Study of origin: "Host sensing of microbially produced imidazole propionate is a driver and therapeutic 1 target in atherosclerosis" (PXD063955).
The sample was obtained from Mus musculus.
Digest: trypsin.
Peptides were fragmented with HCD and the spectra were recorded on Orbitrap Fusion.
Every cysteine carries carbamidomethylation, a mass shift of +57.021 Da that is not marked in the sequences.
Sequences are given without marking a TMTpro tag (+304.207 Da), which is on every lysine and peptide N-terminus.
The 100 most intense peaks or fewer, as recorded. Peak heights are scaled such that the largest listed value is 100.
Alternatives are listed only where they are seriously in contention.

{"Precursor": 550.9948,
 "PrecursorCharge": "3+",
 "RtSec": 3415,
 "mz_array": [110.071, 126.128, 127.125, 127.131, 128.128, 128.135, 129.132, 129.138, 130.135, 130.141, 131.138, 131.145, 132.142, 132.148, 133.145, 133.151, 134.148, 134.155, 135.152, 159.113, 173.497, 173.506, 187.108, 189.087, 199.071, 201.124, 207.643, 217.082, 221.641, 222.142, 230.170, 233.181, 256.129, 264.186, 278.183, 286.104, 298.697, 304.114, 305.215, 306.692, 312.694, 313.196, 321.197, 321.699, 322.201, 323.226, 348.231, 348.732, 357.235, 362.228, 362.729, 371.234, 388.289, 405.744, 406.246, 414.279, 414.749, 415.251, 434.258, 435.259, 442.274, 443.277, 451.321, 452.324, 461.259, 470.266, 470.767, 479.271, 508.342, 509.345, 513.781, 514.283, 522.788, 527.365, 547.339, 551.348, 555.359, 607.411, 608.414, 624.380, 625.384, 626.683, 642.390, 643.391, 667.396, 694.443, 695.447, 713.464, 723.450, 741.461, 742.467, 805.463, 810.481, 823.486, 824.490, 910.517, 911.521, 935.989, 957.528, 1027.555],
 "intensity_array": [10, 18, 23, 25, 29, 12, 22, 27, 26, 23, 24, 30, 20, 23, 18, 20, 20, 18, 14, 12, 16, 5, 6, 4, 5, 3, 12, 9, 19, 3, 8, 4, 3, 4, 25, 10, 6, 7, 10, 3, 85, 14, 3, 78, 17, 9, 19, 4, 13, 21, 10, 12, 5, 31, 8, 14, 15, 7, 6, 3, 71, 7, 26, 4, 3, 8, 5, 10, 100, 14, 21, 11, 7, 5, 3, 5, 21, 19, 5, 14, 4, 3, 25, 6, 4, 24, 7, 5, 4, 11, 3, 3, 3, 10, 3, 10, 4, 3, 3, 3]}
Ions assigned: y1 451.321 | y2 607.411 | y3 694.443 | y4 823.486 | y5 910.517 | b2 547.339 | b4 741.461 | b6 957.528 | b4-H2O 723.450 | b5-H2O 810.481 | reporter ion 126.128 | reporter ion 127.125 | reporter ion 127.131 | reporter ion 128.128 | reporter ion 128.135 | reporter ion 129.132 | reporter ion 129.138 | reporter ion 130.135 | reporter ion 130.141 | reporter ion 131.138 | reporter ion 131.145 | reporter ion 132.142 | reporter ion 132.148 | reporter ion 133.145 | reporter ion 133.151 | reporter ion 134.148 | reporter ion 134.155 | reporter ion 135.152 | y1 isotope 452.324 | y2 isotope 608.414 | y3 isotope 695.447 | b4 isotope 742.467 | y4 isotope 824.490 | y5 isotope 911.521
Candidate sequences:
1. IEPPSESRK (90%)
Elemental formula: C60[13C]14H125N15[15N]4O22; Calculated mass: 1649.9598 Da; Cleavages seen: 6 of 8; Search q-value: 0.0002; Protein match: Teashirt homolog 2 (Tshz2, Q68FE9); Organism: Mus musculus